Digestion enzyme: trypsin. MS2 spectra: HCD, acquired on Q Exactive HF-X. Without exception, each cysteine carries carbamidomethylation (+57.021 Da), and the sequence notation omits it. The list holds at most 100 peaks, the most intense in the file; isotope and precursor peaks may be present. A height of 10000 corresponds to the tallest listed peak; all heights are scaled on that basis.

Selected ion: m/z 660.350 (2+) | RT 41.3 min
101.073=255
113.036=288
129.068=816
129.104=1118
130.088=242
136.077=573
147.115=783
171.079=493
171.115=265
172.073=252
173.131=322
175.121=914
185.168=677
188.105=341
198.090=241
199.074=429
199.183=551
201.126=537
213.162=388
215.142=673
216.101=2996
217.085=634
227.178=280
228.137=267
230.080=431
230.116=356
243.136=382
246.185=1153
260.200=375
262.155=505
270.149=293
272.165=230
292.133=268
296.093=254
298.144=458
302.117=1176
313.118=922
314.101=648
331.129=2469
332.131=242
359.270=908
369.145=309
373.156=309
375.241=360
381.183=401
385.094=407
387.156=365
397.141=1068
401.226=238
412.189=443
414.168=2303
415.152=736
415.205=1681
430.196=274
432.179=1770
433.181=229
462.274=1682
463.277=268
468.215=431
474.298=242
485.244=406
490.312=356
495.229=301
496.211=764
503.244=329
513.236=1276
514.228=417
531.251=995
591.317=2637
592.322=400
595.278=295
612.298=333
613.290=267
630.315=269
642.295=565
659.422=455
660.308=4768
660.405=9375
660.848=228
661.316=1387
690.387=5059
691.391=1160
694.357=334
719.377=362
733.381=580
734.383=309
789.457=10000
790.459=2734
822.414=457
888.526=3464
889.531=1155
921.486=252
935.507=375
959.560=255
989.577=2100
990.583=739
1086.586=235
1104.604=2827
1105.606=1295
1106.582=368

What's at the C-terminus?
Residue: arginine (R).

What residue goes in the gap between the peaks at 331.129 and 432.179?
Delta = 101.050; match: threonine (T) (residue mass 101.048).

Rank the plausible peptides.
TNDTVVVESISR (0.99)

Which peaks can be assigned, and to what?
789.457 y7, 690.387 y6, 888.526 y8, 216.101 b2, 1104.604 y10, 790.459 y7 isotope, 591.317 y5, 331.129 b3, 414.168 b4-H2O, 989.577 y9, 432.179 b4, 462.274 y4, 1105.606 y10 isotope, 513.236 b5-H2O, 691.391 y6 isotope, 889.531 y8 isotope, 531.251 b5, 313.118 b3-H2O, 175.121 y1, 990.583 y9 isotope, 415.152 b4-NH3, 314.101 b3-NH3, 217.085 int(DT), 201.126 int(TV), 262.155 y2, 230.080 int(ND), 199.074 b2-NH3, 592.322 y5 isotope, 375.241 y3, 188.105 a2, 173.131 int(TV-CO), 430.196 int(NDTV), 630.315 b6, 463.277 y4 isotope, 613.290 b6-NH3, 332.131 b3 isotope, 198.090 b2-H2O, 1086.586 y10-H2O, 433.181 b4 isotope

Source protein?
Resolvase (CKN69_13260, A0A2R8A4U3, Carnobacterium divergens), residues 54 to 65; it is shared, with other genes numbering 1.

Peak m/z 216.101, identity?
The ion observed at m/z 216.101 is b2. It represents the first 2 residues (TN), charge 1+.

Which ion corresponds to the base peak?
Assignment for m/z 789.457: y7, i.e. the last 7 residues (VVESISR), charge 1+.

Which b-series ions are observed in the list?
b2, b3, b4, b5 and b6.